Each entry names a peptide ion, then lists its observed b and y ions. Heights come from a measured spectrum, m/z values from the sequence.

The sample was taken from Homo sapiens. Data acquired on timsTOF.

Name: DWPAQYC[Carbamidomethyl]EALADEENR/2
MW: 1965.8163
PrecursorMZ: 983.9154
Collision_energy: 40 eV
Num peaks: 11
302.114 68 b2
662.274 31 y5
733.311 57 y6
761.325 80 b6
917.432 100 y8
1050.399 95 b8
1121.436 67 b9
1305.557 58 b11
1369.569 70 y11
1568.665 84 y13
1665.717 57 y14

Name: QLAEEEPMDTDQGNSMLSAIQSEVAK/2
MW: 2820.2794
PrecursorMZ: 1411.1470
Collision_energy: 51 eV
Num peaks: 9
242.150 42 b2
533.293 55 y5
661.352 56 y6
700.315 100 b6
774.436 86 y7
845.473 91 y8
928.408 34 b8
932.505 47 y9
1045.589 39 y10

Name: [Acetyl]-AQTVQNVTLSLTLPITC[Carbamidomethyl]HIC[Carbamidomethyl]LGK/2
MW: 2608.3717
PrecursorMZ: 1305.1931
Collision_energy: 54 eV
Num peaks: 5
343.161 44 b3
442.230 100 b4
783.400 54 b7
1198.607 32 y10
1412.739 33 y12

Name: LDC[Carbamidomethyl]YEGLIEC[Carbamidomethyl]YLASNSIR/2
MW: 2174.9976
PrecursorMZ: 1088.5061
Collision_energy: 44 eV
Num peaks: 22
288.203 27 y2
375.235 19 y3
389.149 31 b3
489.278 43 y4
552.212 36 b4
576.310 71 y5
647.347 19 y6
681.255 100 b5
738.276 26 b6
760.431 81 y7
851.360 43 b7
923.495 44 y8
964.444 78 b8
1083.525 21 y9
1093.487 15 b9
1212.568 48 y10
1253.518 31 b10
1325.652 20 y11
1416.581 26 b11
1495.757 16 y13
1529.665 27 b12
1624.800 32 y14

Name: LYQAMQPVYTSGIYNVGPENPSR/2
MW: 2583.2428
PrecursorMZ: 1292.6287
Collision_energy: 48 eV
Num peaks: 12
476.250 57 b4
607.291 31 b5
735.349 68 b6
756.363 100 y7
832.402 71 b7
855.432 67 y8
931.471 76 b8
969.475 71 y9
1094.534 95 b9
1132.538 53 y10
1195.582 38 b10
1302.644 40 y12

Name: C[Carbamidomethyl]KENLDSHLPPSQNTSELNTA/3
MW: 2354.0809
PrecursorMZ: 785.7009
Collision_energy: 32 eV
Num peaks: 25
305.146 65 y3
418.230 59 y4
492.714 69 b8²⁺
532.218 37 b4
547.272 41 y5
549.256 100 b9²⁺
597.782 79 b10²⁺
634.304 94 y6
645.302 45 b5
646.309 80 b11²⁺
689.825 73 b12²⁺
735.352 62 y7
753.854 50 b13²⁺
760.329 25 b6
810.875 77 b14²⁺
861.399 72 b15²⁺
904.915 64 b16²⁺
969.437 55 b17²⁺
969.464 84 y18²⁺
977.453 48 y9
984.420 24 b8
1025.979 63 b18²⁺
1083.000 46 b19²⁺
1097.504 37 b9
1161.538 44 y11

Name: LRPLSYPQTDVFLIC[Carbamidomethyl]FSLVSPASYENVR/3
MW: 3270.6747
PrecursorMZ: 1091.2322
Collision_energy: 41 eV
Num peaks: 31
274.187 56 y2
388.230 40 y3
468.233 71 y8²⁺
635.843 49 b11²⁺
680.336 38 y5
730.425 21 b6
734.875 50 y13²⁺
765.919 32 b13²⁺
767.368 17 y6
822.461 88 b14²⁺
838.405 54 y7
871.433 28 y15²⁺
902.477 72 b15²⁺
935.458 82 y8
955.536 22 b8
976.011 26 b16²⁺
1019.527 48 b17²⁺
1022.490 90 y9
1076.069 27 b18²⁺
1121.559 45 y10
1125.603 100 b19²⁺
1169.119 55 b20²⁺
1234.643 20 y11
1253.164 38 b22²⁺
1271.636 34 y22²⁺
1296.680 28 b23²⁺
1321.675 49 y12
1378.212 35 b24²⁺
1468.743 24 y13
1530.832 26 b13
1628.774 20 y14

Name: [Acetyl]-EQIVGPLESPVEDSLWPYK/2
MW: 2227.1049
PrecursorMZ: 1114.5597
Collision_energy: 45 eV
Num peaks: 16
300.119 35 b2
407.229 51 y3
413.203 28 b3
512.271 100 b4
569.293 44 b5
593.308 30 y4
706.392 60 y5
779.430 41 b7
793.424 64 y6
908.451 76 y7
908.472 84 b8
1233.615 18 y10
1320.647 24 y11
1320.668 49 b12
1449.690 53 y12
1659.826 79 y14

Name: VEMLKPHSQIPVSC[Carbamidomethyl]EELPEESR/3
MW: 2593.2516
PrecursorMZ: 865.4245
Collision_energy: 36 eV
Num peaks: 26
262.151 41 y2
391.194 60 y3
461.744 34 b8²⁺
473.243 46 b4
525.774 62 b9²⁺
582.316 100 b10²⁺
617.289 19 y5
618.264 34 y10²⁺
630.842 36 b11²⁺
680.376 47 b12²⁺
716.325 45 y12²⁺
803.908 38 b14²⁺
835.449 36 b7
859.416 15 y7
868.429 25 b15²⁺
932.950 22 b16²⁺
989.492 42 b17²⁺
997.468 29 y17²⁺
1050.540 19 b9
1148.489 14 y9
1163.624 33 b10
1235.521 50 y10
1248.099 41 y21²⁺
1334.589 26 y11
1359.745 36 b12
1431.642 46 y12

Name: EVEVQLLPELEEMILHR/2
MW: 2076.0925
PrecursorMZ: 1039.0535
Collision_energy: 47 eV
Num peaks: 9
585.288 99 b5
669.386 53 y5
698.372 78 b6
811.456 78 b7
927.472 34 y7
1040.556 66 y8
1169.598 65 y9
1266.651 100 y10
1379.735 35 y11

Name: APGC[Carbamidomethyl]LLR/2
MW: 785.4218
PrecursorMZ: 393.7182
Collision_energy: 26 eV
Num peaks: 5
386.149 77 b4
401.287 74 y3
499.233 55 b5
561.318 73 y4
612.317 100 b6

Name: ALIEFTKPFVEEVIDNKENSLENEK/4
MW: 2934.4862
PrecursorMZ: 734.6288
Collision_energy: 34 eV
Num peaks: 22
298.213 46 b3
390.198 38 y3
427.255 60 b4
574.324 60 b5
632.325 48 y5
660.307 78 y11²⁺
716.849 53 y12²⁺
766.384 100 y13²⁺
803.466 81 b7
830.905 51 y14²⁺
833.400 37 y7
895.426 71 y15²⁺
944.960 33 y16²⁺
962.443 29 y8
1018.495 51 y17²⁺
1047.587 19 b9
1067.021 55 y18²⁺
1146.656 46 b10
1181.592 34 y20²⁺
1275.698 68 b11
1319.607 43 y11
1319.648 29 y22²⁺

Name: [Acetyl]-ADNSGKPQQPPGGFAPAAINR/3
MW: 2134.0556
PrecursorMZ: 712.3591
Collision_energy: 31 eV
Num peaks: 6
712.326 100 b7
712.376 51 y14²⁺
853.460 61 y17²⁺
916.500 64 y9
953.998 73 y19²⁺
1011.511 48 y20²⁺